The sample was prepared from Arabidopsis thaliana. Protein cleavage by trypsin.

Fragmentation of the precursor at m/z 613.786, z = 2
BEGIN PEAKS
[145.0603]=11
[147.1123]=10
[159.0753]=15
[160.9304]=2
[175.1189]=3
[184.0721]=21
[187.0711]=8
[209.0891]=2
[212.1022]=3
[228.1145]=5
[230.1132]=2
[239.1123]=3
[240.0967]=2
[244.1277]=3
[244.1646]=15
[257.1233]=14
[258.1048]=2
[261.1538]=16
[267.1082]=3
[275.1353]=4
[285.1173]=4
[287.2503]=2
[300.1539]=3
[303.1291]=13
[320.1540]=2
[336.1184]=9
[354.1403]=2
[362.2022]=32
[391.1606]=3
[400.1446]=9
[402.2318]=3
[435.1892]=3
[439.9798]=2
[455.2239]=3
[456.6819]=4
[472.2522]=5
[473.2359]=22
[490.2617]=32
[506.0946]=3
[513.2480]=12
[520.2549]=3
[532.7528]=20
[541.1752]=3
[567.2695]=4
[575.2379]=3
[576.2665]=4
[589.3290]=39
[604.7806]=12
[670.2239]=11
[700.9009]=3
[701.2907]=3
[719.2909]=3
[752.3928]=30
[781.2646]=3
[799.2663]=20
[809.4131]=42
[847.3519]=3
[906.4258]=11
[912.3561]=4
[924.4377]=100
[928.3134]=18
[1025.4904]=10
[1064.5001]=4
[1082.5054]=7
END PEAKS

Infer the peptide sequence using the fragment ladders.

Precursor at m/z 613.786 and 2+, hence neutral mass 1225.557 Da.

In the y series, reading runs from the C-terminus and begins at water plus a proton (19.018):
y1 147.1123: +128.0945 = K
y2 261.1538: +114.0415 = N
y3 362.2022: +101.0484 = T
y4 490.2617: +128.0595 = Q
y5 589.3290: +99.0673 = V
y6 752.3928: +163.0638 = Y
y7 809.4131: +57.0203 = G
y8 924.4377: +115.0246 = perhaps D
y9 1025.4904: +101.0527 = T
y10 1082.5054: +57.0150 = G
Step from the final y ion to the whole peptide (MH+): 144.06 = tentatively G + S, order unknown

Beginning at a proton (1.007), read the b ions from the N-terminus:
b2 145.0603: +144.0530 = tentatively G + S, order unknown
b4 303.1291: +158.0688 = tentatively A + S, or G + T, order unknown

Sequence with mass gaps: (144.0530 Da)GT(115.0246 Da)GYVQTNK.

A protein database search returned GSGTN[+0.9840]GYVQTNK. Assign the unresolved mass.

GS weighs 144.053, for the gap of 144.0530.
N[+0.9840] weighs 115.027, for the gap of 115.0246.
Peptide mass: 1225.557 Da (calculated).

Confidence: high, 99%
Identified fragments:
m/z 147.1123: y1
m/z 261.1538: y2
m/z 362.2022: y3
m/z 490.2617: y4
m/z 589.3290: y5
m/z 752.3928: y6
m/z 809.4131: y7
m/z 924.4377: y8
m/z 1025.4904: y9
m/z 513.2480: y9++
m/z 1082.5054: y10
m/z 145.0603: b2
m/z 303.1291: b4
m/z 244.1277: y2-NH3
m/z 472.2522: y4-H2O
m/z 473.2359: y4-NH3
m/z 906.4258: y8-H2O
m/z 1064.5001: y10-H2O
m/z 532.7528: y10-H2O++
m/z 576.2665: y11-H2O++
m/z 184.0721: b3-H2O
m/z 285.1173: b4-H2O
m/z 400.1446: b5-H2O
m/z 719.2909: b8-H2O
m/z 847.3519: b9-H2O
m/z 275.1353: a4
m/z 604.7806: p-H2O++
m/z 159.0753: int(GT)
m/z 212.1022: int(QT-H2O)
m/z 230.1132: int(QT)
m/z 336.1184: int(N[+0.9840]GY)
m/z 435.1892: int(N[+0.9840]GYV)